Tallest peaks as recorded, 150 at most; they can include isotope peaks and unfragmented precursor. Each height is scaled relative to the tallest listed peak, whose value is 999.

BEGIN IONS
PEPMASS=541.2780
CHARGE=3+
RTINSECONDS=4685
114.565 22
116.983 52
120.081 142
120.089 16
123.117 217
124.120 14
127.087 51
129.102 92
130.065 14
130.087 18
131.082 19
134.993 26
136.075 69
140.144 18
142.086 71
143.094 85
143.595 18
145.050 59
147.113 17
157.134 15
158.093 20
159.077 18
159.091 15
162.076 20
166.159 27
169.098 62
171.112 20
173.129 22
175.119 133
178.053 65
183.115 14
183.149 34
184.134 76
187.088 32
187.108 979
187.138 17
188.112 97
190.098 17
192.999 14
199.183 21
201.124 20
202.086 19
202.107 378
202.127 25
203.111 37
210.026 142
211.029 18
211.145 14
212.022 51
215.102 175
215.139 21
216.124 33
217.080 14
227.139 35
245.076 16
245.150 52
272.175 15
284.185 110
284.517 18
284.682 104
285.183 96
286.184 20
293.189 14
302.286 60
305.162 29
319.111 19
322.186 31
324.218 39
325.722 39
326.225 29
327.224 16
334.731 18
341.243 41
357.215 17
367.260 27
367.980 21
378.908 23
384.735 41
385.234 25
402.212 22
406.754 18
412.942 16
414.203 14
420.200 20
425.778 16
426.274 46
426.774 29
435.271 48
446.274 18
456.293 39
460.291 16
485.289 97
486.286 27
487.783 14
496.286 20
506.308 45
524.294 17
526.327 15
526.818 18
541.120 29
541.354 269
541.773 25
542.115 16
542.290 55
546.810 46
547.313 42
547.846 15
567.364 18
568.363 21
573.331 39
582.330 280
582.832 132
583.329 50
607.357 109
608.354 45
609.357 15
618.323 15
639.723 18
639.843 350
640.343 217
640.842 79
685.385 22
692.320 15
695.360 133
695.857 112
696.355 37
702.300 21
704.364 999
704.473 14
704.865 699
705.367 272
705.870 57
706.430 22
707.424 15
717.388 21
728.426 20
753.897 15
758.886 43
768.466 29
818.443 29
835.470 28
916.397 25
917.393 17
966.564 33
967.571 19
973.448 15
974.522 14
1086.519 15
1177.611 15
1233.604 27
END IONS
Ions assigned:
175.119: y1
322.186: y2
435.271: y3
506.308: y4
607.357: y5
706.430: y6
835.470: y7
496.286: y8(2+)
546.810: y9(2+)
582.330: y10(2+)
639.843: y11(2+)
704.364: y12(2+)
753.897: y13(2+)
215.102: b2
916.397: b8
158.093: y1-NH3
305.162: y2-NH3
818.443: y7-NH3
573.331: y10-H2O(2+)
695.360: y12-H2O(2+)
187.108: a2
173.129: internal-VT-CO
183.115: internal-VT-H2O
201.124: internal-VT
217.080: internal-ED-CO
245.076: internal-ED
120.081: Imm-F
188.112: a2 iso1
547.313: y9(2+) iso1
582.832: y10(2+) iso1
583.329: y10(2+) iso2
640.343: y11(2+) iso1
640.842: y11(2+) iso2
695.857: y12-H2O(2+) iso1
696.355: y12-H2O(2+) iso2
704.865: y12(2+) iso1
705.367: y12(2+) iso2
705.870: y12(2+) iso3
917.393: b8 iso1
Assignment: DVEDATREVTALFR - firm
PTMs: none; Chemical formula: C69H112N20O25; Precursor error: +0.9 ppm; Explained intensity: 57%; Backbone bonds with an ion: 13 of 13; Source protein: Soluble NSF Attachment Protein (SNAP) Receptor (SNARE) (SNR4, D7G2Z0); Protein positions: 103-116; Species: Ectocarpus siliculosus; Precursor neutral mass: 1620.812 Da

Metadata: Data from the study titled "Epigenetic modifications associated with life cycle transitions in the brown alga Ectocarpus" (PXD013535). organism=Ectocarpus siliculosus. Sample conditions: strain: Ec32; material: histones from isolated nuclei; extract: acid-extracted histones, SDS-PAGE gel band, protease digest. The peptides result from digestion with trypsin. Setup: Q Exactive HF-X, HCD.